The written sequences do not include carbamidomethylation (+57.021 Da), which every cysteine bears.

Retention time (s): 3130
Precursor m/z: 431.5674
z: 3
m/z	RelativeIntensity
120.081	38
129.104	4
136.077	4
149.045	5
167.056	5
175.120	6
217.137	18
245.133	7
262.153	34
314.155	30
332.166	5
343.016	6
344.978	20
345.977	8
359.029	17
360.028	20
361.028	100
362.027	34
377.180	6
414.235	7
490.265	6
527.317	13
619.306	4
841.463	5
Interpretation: KGDLLFEIDSR
Confidence: 99%
Could also be: none
Mods: none; Error: +2.4 ppm; Species: Brucella abortus; Neutral mass: 1291.680 Da; Stretches of unproven order: K1-L4
Labelled peaks:
120.081  imm F
175.120  y1
262.153  y2
377.180  y3
414.235  b4
490.265  y4
527.317  b5
619.306  y5

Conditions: Species sampled: Brucella abortus. Experimental condition: strain: 104-M; material: cells. The protease here was trypsin. Acquisition instrument: Q Exactive.